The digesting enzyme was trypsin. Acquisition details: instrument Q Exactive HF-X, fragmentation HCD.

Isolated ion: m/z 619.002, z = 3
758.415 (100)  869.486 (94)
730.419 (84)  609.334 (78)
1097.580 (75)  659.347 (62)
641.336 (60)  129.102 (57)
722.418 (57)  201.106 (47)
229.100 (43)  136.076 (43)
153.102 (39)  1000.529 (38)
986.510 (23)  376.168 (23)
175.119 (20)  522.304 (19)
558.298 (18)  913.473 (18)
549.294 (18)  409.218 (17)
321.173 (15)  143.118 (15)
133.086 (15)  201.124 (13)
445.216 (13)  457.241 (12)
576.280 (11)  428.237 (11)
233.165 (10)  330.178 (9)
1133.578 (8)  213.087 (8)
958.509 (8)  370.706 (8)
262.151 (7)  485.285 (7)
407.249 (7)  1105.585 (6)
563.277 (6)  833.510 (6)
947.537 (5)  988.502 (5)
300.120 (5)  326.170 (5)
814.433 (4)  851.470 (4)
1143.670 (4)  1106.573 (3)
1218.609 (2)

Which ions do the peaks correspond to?
758.415 -> b7; 869.486 -> y7; 730.419 -> a7; 609.334 -> y5; 1097.580 -> y9; 659.347 -> b6; 641.336 -> b6-H2O; 722.418 -> y6; 201.106 -> int(PM-CO); 229.100 -> int(PM); 1000.529 -> y8; 986.510 -> b9; 376.168 -> int(PMF); 175.119 -> y1; 522.304 -> y4; 558.298 -> b5; 549.294 -> y9++; 409.218 -> y3; 321.173 -> b6-H2O++; 201.124 -> int(SL); 445.216 -> b4; 576.280 -> int(PMFLS); 428.237 -> b8++; 330.178 -> b6++; 1133.578 -> b10; 958.509 -> a9; 370.706 -> b7-H2O++; 262.151 -> y2; 1105.585 -> a10; 851.470 -> y7-H2O

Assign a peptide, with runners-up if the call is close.
RNSSLTVPMFLSLFSR
ID confidence: confident

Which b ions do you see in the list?
b4, b5, b6, b7, b8, b9 and b10.

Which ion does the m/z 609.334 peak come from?
That peak, m/z 609.334, is y5: the last 5 residues (SLFSR), charge 1+.